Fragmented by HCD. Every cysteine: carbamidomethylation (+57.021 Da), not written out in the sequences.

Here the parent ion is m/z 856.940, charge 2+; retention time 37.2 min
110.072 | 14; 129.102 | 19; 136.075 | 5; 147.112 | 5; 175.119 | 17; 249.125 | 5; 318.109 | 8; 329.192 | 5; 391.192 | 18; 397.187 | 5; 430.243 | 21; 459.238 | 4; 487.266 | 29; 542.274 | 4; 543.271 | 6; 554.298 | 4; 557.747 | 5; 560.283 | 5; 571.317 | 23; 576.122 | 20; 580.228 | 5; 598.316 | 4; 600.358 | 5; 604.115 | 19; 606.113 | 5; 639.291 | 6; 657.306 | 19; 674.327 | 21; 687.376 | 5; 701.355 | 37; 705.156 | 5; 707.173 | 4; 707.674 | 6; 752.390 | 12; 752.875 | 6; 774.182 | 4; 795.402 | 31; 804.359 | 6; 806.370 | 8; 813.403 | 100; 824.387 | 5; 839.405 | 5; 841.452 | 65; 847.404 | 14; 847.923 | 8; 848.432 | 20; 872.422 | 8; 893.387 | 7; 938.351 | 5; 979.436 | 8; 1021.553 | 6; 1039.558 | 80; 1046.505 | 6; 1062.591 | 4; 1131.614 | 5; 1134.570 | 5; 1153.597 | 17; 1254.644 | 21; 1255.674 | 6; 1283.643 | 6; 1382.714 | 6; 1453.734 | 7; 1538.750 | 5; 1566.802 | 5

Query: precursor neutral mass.
1711.865 Da = 2 × (m/z − 1.00728).

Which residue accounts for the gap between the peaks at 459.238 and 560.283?
Between the peaks lies a gap of 101.045, matching threonine (T), for which the residue mass is 101.048.

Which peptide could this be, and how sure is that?
KMAQTNPTPGSLGPWK - confident, 99%

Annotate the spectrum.
129.102 = y1-H2O, 147.112 = y1, 430.243 = y3, 459.238 = b4, 487.266 = y4, 542.274 = b5-H2O, 560.283 = b5, 600.358 = y5, 657.306 = b6-NH3, 674.327 = b6, 687.376 = y6, 841.452 = y8, 847.923 = precursor-H2O²⁺, 848.432 = precursor-NH3²⁺, 872.422 = b8, 1021.553 = y10-H2O, 1039.558 = y10, 1153.597 = y11, 1254.644 = y12, 1283.643 = b13, 1382.714 = y13, 1453.734 = y14

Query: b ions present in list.
b4, b5, b6, b8 and b13.